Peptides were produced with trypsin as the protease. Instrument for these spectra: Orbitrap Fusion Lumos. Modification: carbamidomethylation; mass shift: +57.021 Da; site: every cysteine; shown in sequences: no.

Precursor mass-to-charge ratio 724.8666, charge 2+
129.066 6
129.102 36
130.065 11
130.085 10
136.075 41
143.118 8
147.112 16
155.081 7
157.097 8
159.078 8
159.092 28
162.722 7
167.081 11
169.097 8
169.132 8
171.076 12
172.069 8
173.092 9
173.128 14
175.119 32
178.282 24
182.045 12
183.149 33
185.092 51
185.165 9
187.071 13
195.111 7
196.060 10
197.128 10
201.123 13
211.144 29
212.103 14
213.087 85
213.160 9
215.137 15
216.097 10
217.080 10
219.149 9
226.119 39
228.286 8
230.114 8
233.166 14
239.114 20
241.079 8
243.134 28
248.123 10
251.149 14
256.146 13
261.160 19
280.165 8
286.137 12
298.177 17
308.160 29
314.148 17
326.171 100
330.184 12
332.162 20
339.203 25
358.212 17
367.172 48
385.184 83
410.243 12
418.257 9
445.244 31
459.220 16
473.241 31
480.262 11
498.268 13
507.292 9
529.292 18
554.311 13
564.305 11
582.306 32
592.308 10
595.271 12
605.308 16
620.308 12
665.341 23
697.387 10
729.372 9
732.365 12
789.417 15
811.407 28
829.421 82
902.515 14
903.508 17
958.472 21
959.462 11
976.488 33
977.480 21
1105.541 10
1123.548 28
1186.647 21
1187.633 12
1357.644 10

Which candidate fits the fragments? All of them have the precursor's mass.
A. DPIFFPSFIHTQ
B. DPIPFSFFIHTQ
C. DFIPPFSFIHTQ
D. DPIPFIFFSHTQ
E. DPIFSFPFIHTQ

Option: A; peptide: DPIFFPSFIHTQ.

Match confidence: 0.99
Fragment ions: y1-H2O = 129.066 | a2 = 185.092 | b2 = 213.087 | y2-H2O = 230.114 | y2 = 248.123 | a3 = 298.177 | b3-H2O = 308.160 | internal FPS-H2O = 314.148 | b3 = 326.171 | internal FPS = 332.162 | internal PIF = 358.212 | y3-H2O = 367.172 | y3 = 385.184 | a4 = 445.244 | b4 = 473.241 | y4 = 498.268 | internal PSFIH = 582.306 | b5 = 620.308 | y6 = 732.365 | y7-H2O = 811.407 | y7 = 829.421 | y8-H2O = 958.472 | y8-NH3 = 959.462 | y8 = 976.488 | y9-H2O = 1105.541 | y9 = 1123.548